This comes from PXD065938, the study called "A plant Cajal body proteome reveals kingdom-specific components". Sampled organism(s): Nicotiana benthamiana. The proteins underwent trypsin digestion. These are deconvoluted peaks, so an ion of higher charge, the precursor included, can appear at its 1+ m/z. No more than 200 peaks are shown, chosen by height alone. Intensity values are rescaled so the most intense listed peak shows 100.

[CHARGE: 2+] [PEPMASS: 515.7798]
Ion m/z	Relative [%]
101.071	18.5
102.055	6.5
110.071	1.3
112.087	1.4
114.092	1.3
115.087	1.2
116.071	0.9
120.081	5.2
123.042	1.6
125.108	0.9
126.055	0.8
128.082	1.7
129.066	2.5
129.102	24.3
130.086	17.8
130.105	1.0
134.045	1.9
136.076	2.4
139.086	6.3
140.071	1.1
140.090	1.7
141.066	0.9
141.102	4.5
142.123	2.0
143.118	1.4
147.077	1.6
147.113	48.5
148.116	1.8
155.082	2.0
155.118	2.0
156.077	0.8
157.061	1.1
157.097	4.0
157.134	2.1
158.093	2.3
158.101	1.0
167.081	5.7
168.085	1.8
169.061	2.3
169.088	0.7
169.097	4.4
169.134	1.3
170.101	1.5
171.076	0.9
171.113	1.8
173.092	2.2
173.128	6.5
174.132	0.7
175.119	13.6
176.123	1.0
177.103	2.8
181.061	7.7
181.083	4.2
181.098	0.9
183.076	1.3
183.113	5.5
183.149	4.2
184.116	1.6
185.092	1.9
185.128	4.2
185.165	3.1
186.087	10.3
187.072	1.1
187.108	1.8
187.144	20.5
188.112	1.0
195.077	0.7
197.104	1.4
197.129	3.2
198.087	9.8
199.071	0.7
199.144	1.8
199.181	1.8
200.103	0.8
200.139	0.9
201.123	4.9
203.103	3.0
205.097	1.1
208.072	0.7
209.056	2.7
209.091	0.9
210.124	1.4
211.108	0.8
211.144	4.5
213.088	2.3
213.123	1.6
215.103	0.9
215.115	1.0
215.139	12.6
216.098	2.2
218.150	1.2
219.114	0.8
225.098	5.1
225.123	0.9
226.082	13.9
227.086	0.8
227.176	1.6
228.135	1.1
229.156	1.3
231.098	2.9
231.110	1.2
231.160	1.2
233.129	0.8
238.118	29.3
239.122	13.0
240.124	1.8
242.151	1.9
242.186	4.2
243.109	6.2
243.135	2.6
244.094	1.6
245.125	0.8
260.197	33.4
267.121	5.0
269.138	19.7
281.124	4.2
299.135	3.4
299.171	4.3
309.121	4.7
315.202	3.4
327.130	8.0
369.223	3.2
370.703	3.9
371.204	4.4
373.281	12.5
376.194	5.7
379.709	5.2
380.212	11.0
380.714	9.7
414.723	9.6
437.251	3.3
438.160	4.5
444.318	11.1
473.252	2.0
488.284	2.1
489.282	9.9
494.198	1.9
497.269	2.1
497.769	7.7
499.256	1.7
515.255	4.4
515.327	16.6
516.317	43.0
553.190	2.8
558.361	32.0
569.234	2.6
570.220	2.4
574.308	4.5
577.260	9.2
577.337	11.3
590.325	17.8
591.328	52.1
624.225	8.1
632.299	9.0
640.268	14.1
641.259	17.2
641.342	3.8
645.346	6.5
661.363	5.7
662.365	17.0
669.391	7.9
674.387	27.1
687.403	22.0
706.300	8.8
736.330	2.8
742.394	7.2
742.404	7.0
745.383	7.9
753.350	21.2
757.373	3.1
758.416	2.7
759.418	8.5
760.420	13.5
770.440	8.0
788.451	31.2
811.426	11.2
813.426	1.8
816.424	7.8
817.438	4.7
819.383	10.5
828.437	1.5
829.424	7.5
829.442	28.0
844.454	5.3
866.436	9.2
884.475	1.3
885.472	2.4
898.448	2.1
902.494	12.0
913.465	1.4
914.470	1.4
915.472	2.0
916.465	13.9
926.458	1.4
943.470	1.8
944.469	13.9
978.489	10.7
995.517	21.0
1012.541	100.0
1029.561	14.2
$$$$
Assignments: y(1) = 147.113; y(2) = 260.197; y(3) = 373.281; y(4) = 444.318; y(5) = 558.361; y(6) = 687.403; y(7) = 788.451; y(8) = 902.494; b(2) = 243.109; y(1)-H2O = 129.102; y(1)-NH3 = 130.086; y(2)-H2O = 242.186; y(6)-H2O = 669.391; y(7)-H2O = 770.440; y(8)-H2O = 884.475; y(8)-NH3 = 885.472; b(2)-H2O = 225.098; b(2)-NH3 = 226.082; b(3)-NH3 = 327.130; b(5)-H2O = 569.234; b(5)-NH3 = 570.220; b(6)-H2O = 640.268; b(6)-NH3 = 641.259; b(7)-H2O = 753.350; b(8)-H2O = 866.436; a(1) = 101.071; a(2) = 215.115; NAL internal = 299.171; imm(E) = 102.055; y(1)-H2O isotope = 130.105; y(1) isotope = 148.116; b(2)-NH3 isotope = 227.086
Proposed peptide: QNTENALLK
Posterior probability: 0.99
Lower-ranked matches: nothing close
Modifications: none
Formula: C43H75N13O16
Mass error: -0.4 ppm
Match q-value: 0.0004
Measured neutral mass: 1029.545 Da
Residues the ladder does not order: none